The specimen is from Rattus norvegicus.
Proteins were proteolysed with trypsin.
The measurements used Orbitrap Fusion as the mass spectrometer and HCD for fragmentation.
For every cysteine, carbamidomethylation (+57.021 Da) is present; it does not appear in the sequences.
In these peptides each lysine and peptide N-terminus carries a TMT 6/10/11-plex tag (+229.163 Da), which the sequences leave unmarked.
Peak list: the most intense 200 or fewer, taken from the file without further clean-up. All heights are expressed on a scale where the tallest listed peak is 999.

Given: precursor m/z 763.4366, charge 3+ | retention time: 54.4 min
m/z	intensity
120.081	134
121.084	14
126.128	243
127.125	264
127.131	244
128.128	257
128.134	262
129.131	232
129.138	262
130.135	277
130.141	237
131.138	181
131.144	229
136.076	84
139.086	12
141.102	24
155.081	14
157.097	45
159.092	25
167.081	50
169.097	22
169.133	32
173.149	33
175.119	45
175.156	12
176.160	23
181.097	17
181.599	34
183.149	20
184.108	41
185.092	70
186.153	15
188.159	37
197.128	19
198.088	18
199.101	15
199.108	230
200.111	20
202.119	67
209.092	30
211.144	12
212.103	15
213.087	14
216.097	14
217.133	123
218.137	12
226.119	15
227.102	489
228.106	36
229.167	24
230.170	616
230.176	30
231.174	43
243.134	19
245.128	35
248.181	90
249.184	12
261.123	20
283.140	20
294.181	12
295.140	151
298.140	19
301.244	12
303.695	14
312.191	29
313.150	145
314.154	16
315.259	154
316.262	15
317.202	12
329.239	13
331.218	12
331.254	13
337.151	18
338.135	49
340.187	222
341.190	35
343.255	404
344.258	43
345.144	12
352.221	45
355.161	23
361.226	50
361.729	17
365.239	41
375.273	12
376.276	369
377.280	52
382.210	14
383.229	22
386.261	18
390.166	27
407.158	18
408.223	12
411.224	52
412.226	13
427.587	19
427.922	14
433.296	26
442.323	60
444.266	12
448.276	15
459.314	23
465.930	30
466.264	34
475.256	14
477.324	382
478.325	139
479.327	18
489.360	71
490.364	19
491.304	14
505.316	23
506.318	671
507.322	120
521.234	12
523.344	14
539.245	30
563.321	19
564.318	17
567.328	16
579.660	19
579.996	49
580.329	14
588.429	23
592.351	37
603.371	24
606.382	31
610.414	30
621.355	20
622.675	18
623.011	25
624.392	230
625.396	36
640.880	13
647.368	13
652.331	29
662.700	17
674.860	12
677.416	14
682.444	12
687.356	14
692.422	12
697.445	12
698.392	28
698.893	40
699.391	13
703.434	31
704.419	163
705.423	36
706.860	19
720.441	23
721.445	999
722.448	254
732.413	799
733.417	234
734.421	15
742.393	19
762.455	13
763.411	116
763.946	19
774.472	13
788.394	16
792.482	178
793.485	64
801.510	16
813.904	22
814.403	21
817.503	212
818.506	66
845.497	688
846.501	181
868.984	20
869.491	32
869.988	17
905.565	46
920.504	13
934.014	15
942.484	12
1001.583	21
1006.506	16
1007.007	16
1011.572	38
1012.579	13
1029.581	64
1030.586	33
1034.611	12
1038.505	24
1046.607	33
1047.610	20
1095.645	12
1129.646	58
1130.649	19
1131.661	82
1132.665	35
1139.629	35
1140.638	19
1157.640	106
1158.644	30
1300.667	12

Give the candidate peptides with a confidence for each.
{"LYPELPSQPELAPFTK": "99%"}

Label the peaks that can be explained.
376.276 is y1; 477.324 is y2; 624.392 is y3; 721.445 is y4; 361.226 is y4^2+; 792.482 is y5; 905.565 is y6; 1034.611 is y7; 1131.661 is y8; 343.255 is b1; 506.318 is b2; 603.371 is b3; 732.413 is b4; 845.497 is b5; 1029.581 is b7; 1157.640 is b8; 459.314 is y2-18; 606.382 is y3-18; 303.695 is y3-18^2+; 703.434 is y4-18; 704.419 is y4-17; 352.221 is y4-18^2+; 774.472 is y5-18; 621.355 is y9-18^2+; 1011.572 is b7-18; 1139.629 is b8-18; 315.259 is a1; 817.503 is a5; 1001.583 is a7; 1129.646 is a8; 141.102 is internal-AP-28; 157.097 is internal-PS-28; 167.081 is internal-PS-18; 169.097 is internal-AP; 183.149 is internal-LP-28; 185.092 is internal-PS; 198.088 is internal-SQ-18; 199.108 is internal-PE-28; 209.092 is internal-PE-18; 211.144 is internal-LP; 216.097 is internal-SQ; 217.133 is internal-PF-28; 226.119 is internal-QP; 227.102 is internal-PE; 243.134 is internal-EL; 245.128 is internal-PF; 261.123 is internal-YP; 295.140 is internal-PSQ-18; 313.150 is internal-PSQ; 337.151 is internal-QPE-18; 340.187 is internal-PEL; 355.161 is internal-QPE; 390.166 is internal-YPE; 411.224 is internal-PELA; 539.245 is internal-PSQPE; 652.331 is internal-PELPSQ; 120.081 is Imm-F; 136.076 is Imm-Y; 230.170 is tag ion; 126.128 is tag reporter; 127.125 is tag reporter; 127.131 is tag reporter; 128.128 is tag reporter; 128.134 is tag reporter; 129.131 is tag reporter; 129.138 is tag reporter; 130.135 is tag reporter; 130.141 is tag reporter; 131.138 is tag reporter; 131.144 is tag reporter; 121.084 is Imm-F isotope; 200.111 is internal-PE-28 isotope; 218.137 is internal-PF-28 isotope; 228.106 is internal-PE isotope; 231.174 is tag ion isotope; 314.154 is internal-PSQ isotope; 316.262 is a1 isotope; 341.190 is internal-PEL isotope; 344.258 is b1 isotope; 361.729 is y4^2+ isotope; 377.280 is y1 isotope; 412.226 is internal-PELA isotope; 478.325 is y2 isotope; 479.327 is y2 2nd isotope; 507.322 is b2 isotope; 625.396 is y3 isotope; 705.423 is y4-17 isotope; 722.448 is y4 isotope; 733.417 is b4 isotope; 734.421 is b4 2nd isotope; 793.485 is y5 isotope; 818.506 is a5 isotope; 846.501 is b5 isotope; 1012.579 is b7-18 isotope; 1030.586 is b7 isotope; 1130.649 is a8 isotope; 1132.665 is y8 isotope; 1140.638 is b8-18 isotope; 1158.644 is b8 isotope

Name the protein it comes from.
Ectopic P-granules 5 autophagy tethering factor (Epg5, A0A0G2JZ84), residues 240 to 255 (shared; other genes: 1).

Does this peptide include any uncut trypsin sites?
Zero.